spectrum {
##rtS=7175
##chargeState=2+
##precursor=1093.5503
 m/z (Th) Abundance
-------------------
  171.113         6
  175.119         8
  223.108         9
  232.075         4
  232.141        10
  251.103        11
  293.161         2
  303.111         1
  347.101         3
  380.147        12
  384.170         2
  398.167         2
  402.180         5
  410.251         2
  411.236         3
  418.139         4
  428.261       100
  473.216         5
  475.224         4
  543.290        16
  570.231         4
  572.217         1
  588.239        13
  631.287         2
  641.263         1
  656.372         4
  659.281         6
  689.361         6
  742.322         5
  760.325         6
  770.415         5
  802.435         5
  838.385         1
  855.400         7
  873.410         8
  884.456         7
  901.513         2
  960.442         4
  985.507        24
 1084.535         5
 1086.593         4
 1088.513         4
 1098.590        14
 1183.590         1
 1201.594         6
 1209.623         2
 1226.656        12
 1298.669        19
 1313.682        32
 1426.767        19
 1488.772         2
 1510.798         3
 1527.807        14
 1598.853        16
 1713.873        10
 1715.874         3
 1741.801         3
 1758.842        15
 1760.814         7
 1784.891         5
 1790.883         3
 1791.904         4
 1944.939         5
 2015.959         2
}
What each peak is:
175.12 y1
232.14 y2
428.26 y4
543.29 y5
656.37 y6
770.42 y7
884.46 y8
985.51 y9
1098.59 y10
1226.66 y11
1313.68 y12
1426.77 y13
1527.81 y14
1598.85 y15
1713.87 y16
1784.89 y17
1944.94 y18
2015.96 y19
171.11 b1
402.18 b3
473.22 b4
588.24 b5
659.28 b6
760.33 b7
873.41 b8
960.44 b9
1088.51 b10
1201.59 b11
1758.84 b16
410.25 y4-H2O
411.24 y4-NH3
1209.62 y11-NH3
1510.80 y14-NH3
384.17 b3-H2O
570.23 b5-H2O
641.26 b6-H2O
742.32 b7-H2O
855.40 b8-H2O
1183.59 b11-H2O
1741.80 b16-NH3
631.29 a6
1084.54 precursor-H2O²⁺
232.08 int. AC[+57.0215]
303.11 int. AC[+57.0215]A
347.10 int. C[+57.0215]AD
418.14 int. AC[+57.0215]AD
Sequence: [+42.0106]-KAC[+57.0215]ADATLSQITNNIDPVGR
Probability correct: 0.90
Modifications: acetylation on the N-terminus and carbamidomethylation on C3
Matched intensity: 82%
Backbone bonds with an ion: 18 of 19
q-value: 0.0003
Taxon: Mus musculus
Precursor neutral mass: 2185.086 Da

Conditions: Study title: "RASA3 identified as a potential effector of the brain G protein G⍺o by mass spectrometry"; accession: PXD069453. Sample organism: Mus musculus. The sample: material: whole brain lysate immunoprecipitate; treatment: anti-Gαo IP, GDP; dose: 100 µM nucleotide; extract: gel plug in-gel tryptic digest. The protein sample was treated with trypsin for digestion. The mass spectrometer was Q Exactive Plus.